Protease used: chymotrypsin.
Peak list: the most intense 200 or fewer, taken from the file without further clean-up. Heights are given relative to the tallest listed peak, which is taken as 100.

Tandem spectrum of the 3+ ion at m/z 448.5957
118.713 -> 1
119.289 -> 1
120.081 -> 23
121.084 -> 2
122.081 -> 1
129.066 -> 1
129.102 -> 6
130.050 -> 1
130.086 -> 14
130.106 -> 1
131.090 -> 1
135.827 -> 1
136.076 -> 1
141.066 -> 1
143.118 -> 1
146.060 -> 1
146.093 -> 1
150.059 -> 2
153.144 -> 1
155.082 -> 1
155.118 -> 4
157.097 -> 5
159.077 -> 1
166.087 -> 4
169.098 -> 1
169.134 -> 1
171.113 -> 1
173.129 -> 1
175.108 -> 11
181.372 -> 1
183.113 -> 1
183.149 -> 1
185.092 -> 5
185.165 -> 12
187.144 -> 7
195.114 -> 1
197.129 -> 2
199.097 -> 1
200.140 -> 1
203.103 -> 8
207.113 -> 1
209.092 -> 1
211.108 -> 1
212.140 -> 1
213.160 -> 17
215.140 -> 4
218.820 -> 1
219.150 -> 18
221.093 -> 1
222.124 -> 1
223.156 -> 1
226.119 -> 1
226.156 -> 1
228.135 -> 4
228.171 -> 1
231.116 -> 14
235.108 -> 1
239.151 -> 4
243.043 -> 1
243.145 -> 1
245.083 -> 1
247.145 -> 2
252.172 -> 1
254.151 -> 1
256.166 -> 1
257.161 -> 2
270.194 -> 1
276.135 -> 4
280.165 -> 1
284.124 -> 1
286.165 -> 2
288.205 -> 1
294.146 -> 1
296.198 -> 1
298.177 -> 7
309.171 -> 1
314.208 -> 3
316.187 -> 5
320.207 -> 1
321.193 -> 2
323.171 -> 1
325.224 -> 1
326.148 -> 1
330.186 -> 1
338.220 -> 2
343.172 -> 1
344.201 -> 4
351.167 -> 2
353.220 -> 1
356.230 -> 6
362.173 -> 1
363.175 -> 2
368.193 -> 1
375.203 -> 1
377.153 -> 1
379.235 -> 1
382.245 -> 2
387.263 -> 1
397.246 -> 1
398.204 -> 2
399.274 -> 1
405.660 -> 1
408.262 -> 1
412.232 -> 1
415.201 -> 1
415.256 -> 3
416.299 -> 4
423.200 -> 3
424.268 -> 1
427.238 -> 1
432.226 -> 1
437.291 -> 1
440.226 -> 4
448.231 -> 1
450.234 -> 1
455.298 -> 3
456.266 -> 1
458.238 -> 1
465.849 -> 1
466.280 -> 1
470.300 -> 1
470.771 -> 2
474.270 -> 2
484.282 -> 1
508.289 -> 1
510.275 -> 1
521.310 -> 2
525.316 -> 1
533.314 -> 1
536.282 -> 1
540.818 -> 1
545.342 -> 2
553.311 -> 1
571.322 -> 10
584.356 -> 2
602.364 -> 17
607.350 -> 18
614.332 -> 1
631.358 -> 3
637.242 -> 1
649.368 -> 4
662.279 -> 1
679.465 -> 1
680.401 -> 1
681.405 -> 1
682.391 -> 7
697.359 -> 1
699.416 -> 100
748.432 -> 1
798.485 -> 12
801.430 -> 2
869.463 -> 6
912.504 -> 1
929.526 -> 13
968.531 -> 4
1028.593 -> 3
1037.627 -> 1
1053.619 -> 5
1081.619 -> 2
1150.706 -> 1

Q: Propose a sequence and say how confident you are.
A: TTIVMVPGERIK
Reliability: firm, 99%

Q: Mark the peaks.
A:
ion	m/z
y1-H2O	129.10
y1-NH3	130.09
y1-H2O+i	130.11
y1-NH3+i	131.09
internal PG	155.08
internal VP-CO	169.13
a2	175.11
b2-H2O	185.09
internal IV-CO	185.17
internal TI-CO	187.14
internal VP	197.13
y3-NH3^2	200.14
b2	203.10
internal IV	213.16
internal TI	215.14
internal VM	231.12
internal VPG	254.15
internal RI	270.19
internal PGE	284.12
internal TIV-H2O	296.20
b3-H2O	298.18
internal TIV	314.21
b3	316.19
internal VMV	330.19
internal GER	343.17
internal IVM	344.20
a4	387.26
b4-H2O	397.25
y3-NH3	399.27
b4	415.26
y3	416.30
internal VMVP	427.24
internal PGER	440.23
y8-H2O^2	456.27
y4	545.34
internal PGERI	553.31
y5-H2O	584.36
y5	602.36
y6-H2O	681.41
y6-NH3	682.39
y6	699.42
y7	798.49
y8-NH3	912.50
y8	929.53
y9	1028.59

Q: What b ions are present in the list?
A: b2, b3 and b4.